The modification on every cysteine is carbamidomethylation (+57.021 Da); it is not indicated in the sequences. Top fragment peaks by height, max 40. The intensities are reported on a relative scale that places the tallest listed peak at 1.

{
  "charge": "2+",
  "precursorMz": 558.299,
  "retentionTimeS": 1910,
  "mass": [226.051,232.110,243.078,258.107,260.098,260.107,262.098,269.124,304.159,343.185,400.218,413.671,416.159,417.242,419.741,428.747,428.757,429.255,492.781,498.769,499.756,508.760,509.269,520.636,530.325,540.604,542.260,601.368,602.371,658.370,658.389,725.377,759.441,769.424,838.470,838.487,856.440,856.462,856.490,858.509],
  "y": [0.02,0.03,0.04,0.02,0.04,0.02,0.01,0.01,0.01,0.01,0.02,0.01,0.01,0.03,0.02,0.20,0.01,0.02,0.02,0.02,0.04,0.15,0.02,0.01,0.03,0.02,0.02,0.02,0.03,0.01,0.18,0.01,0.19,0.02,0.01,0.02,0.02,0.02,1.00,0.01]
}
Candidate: VCPTGALIER
How sure: 99%
Theoretical neutral mass: 1114.5805 Da | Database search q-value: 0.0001 | Taxon: Candidatus Lokiarchaeum | Order not fixed by the main ion series: E9-R10
Assigned peaks:
| m/z | ion |
|---|---|
| 232.110 | a2 |
| 260.107 | b2 |
| 304.159 | y2 |
| 400.218 | y3-17 |
| 416.159 | int. CPTG |
| 417.242 | y3 |
| 419.741 | y8-18^2 |
| 428.747 | y8^2 |
| 499.756 | y9-18^2 |
| 508.760 | y9^2 |
| 530.325 | y4 |
| 601.368 | y5 |
| 658.389 | y6 |
| 759.441 | y7 |
| 838.470 | y8-18 |
| 856.490 | y8 |

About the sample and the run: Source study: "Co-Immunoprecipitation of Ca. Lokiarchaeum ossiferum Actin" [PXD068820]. Material from Candidatus Lokiarchaeum ossiferum was analysed. The study asks which proteins interact with the archaeal actin homologue (Lokiactin) in the Asgard archaeon Candidatus Lokiarchaeum ossiferum, as part of work on actin-dependent protrusion dynamics and crawling motility. Formaldehyde-crosslinked enrichment cultures were lysed, and Lokiactin complexes were immunoprecipitated with an anti-Lokiactin antibody, with IgG beads as the negative control, in replicate pull-downs. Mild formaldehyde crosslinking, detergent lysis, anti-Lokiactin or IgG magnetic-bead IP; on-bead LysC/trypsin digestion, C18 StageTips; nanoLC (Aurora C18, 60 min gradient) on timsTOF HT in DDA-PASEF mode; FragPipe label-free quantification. The sample: material: formaldehyde-crosslinked cell lysate; treatment: anti-Lokiactin antibody pull-down; extract: immunoprecipitation, on-bead digest. Enzymatic digestion was performed using trypsin. MS used: timsTOF HT.